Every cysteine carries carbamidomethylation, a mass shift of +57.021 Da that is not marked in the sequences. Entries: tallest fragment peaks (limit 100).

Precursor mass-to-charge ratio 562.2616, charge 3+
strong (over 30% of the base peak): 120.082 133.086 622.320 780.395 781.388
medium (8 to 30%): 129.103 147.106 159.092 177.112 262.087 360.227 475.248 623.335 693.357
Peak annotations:
* 360.227 = y4
* 475.248 = y5
* 622.320 = y6
* 693.357 = y7
* 780.395 = y8
* 262.087 = b2
* 129.103 = y1-H2O
* 120.082 = immonium F
* 159.092 = immonium W
Putative peptide: TCWENTLSAFDAAAK
Conf.: 90%
Modified residues: only the fixed ones | Formula: C73H109N19O25S | Calculated mass: 1683.7563 Da | Precursor mass error: +4.0 ppm | Bonds covered: 6 of 14 | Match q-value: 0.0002 | Protein match: Glycerophosphoryl diester phosphodiesterase family protein (BruAb1_1172, Q57CX3) | Location: 28-42 | Organism: Brucella abortus | Observed mass: 1683.763 Da | Stretches of unproven order: T1-C2, W3-L7, A12-K15

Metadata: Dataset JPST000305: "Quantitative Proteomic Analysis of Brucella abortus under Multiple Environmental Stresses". The sample comes from Brucella abortus. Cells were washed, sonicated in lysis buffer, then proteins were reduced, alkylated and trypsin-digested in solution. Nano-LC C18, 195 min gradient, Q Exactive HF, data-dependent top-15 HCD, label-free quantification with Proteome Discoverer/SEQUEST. Conditions of this sample: strain: 104-M; material: cells. The sample was digested using trypsin.